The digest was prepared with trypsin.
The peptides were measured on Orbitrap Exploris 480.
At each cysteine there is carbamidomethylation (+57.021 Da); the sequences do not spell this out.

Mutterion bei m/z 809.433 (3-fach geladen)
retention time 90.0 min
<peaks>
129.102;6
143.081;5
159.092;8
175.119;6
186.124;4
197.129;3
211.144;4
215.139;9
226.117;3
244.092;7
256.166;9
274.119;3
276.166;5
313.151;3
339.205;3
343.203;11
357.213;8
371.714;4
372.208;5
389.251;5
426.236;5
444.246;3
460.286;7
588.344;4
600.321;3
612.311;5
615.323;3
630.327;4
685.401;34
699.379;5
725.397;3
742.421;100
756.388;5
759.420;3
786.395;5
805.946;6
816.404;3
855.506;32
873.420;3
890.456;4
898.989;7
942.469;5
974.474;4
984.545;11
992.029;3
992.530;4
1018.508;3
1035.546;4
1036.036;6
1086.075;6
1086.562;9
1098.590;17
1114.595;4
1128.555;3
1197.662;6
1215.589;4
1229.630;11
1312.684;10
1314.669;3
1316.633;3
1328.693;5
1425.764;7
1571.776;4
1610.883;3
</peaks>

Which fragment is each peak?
[(175.119, "y1"), (276.166, "y2"), (389.251, "y3"), (460.286, "y4"), (588.344, "y5"), (685.401, "y6"), (343.203, "y6++"), (742.421, "y7"), (371.714, "y7++"), (855.506, "y8"), (984.545, "y9"), (1098.590, "y10"), (1197.662, "y11"), (1312.684, "y12"), (1425.764, "y13"), (1610.883, "y15"), (805.946, "y15++"), (898.989, "y16++"), (992.029, "y17++"), (1035.546, "y18++"), (1086.075, "y19++"), (143.081, "b2"), (256.166, "b3"), (357.213, "b4"), (444.246, "b5"), (630.327, "b6"), (816.404, "b7"), (873.420, "b8"), (1114.595, "b10"), (1229.630, "b11"), (615.323, "b11++"), (1328.693, "b12"), (1571.776, "b14"), (786.395, "b14++"), (186.124, "y3-H2O++"), (725.397, "y7-NH3"), (339.205, "b4-H2O"), (426.236, "b5-H2O"), (612.311, "b6-H2O"), (197.129, "IT-H2O internal"), (215.139, "IT internal"), (226.117, "PQ internal"), (244.092, "NE internal"), (274.119, "SW internal"), (159.092, "imm W"), (992.530, "y17++ iso1")]

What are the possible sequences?
AAITSWWGKIDVNEIGPQALTR (near certain)

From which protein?
Ba1 globin, like (hbba1, A0A8C4DPK7), residues 10 to 31.

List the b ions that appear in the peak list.
b2, b3, b4, b5, b6, b7, b8, b10, b11, b12 and b14.

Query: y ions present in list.
y1, y2, y3, y4, y5, y6, y7, y8, y9, y10, y11, y12, y13, y15, y16, y17, y18 and y19.

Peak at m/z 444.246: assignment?
The signal at m/z 444.246 is annotated b5: the first 5 residues (AAITS), charge 1+.